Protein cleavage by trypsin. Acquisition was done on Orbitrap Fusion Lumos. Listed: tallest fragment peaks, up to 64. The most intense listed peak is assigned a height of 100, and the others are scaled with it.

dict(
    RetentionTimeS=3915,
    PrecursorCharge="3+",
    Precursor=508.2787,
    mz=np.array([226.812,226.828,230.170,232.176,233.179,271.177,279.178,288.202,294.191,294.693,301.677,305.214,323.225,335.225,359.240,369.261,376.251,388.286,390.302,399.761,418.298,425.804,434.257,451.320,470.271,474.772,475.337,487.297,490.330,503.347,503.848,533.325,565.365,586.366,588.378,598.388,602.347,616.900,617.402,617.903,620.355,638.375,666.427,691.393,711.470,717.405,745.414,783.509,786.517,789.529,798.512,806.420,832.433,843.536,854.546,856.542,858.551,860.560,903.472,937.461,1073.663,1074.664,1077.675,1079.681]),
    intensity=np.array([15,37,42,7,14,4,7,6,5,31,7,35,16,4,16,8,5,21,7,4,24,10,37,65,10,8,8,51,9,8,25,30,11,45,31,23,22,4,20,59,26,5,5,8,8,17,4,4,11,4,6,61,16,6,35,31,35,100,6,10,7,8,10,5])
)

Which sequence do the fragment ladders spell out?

The precursor sits at m/z 508.2787 with charge 3+, so the neutral mass is 1521.814 Da.

y series, C-terminal residue first, counted from water plus a proton (19.018):
y2 288.202: +269.184 = a gap that could be L/I + R
y3 359.240: +71.038 = A
y4 487.297: +128.057 = Q
y5 586.366: +99.069 = V
y6 717.405: +131.039 = M
y7 832.433: +115.028 = D
y8 903.472: +71.039 = A
Subtract the last y ion from the whole peptide (MH+): 619.35 = a stretch that the mass alone does not identify

The b ladder begins at 1.007 (a proton) and is read from the N-terminus:
b1 434.257: +433.250 = E with the terminal +304.21
b2 533.325: +99.068 = V
b3 620.355: +87.030 = S
b4 691.393: +71.038 = A
b5 806.420: +115.027 = D
b6 937.461: +131.041 = M

From these steps alone: (tmtpro)-EVSADMVQA[269.184 Da].

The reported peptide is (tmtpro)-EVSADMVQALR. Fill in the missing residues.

269.184: LR, 269.185 by calculation
The peptide's calculated mass is 1521.815 Da.

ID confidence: 0.99
Labelled peaks: y2-NH3 (271.177), y2 (288.202), cleaved tag (305.214), y3 (359.240), b1 (434.257), y4-NH3 (470.271), y4 (487.297), b2 (533.325), y5 (586.366), b3-H2O (602.347), b3 (620.355), b4 (691.393), y6 (717.405), b5 (806.420), y7 (832.433), y8 (903.472), b6 (937.461)